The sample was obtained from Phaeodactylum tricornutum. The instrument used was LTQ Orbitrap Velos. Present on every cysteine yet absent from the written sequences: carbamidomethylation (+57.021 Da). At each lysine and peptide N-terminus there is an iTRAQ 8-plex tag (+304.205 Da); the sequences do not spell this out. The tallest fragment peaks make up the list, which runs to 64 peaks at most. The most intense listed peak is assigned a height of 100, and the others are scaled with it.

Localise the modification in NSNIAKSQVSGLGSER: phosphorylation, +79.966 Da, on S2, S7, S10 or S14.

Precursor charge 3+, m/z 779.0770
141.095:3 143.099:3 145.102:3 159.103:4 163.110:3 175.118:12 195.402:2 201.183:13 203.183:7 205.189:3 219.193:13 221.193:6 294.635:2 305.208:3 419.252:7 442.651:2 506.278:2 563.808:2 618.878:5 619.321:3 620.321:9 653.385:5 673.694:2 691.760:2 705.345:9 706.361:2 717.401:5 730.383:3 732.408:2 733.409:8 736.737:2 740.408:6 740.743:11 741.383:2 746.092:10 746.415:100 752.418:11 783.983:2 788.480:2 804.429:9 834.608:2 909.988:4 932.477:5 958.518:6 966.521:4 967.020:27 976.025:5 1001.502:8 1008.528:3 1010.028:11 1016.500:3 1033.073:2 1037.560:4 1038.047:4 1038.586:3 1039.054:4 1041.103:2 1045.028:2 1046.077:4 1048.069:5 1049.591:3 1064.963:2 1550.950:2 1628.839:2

There is a fit between y7 at 705.345 and y9 at 932.477 and S7, and none between y7 at 705.345 and y9 at 932.477 and S10. The evidence from b6++ at 618.878, b3 at 620.321 and b4 at 733.409 fits S7 and not S2. Agreement with y7 at 705.345 and y9 at 932.477 is found for S7 but not for S14. The modification is placed on S7, which gives NSNIAKS(ph)QVSGLGSER.

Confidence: very strong, 99%
Ions assigned: 175.118: y1 | 305.208: tag ion | 419.252: b1 | 506.278: b2 | 618.878: b6++ | 620.321: b3 | 653.385: b7-H3PO4++ | 705.345: y7 | 706.361: y7 isotope | 717.401: b8-H3PO4++ | 733.409: b4 | 746.415: precursor-H3PO4+++ | 804.429: b5 | 909.988: y15-H3PO4++ | 932.477: y9 | 1001.502: y10-H3PO4 | 1016.500: b14++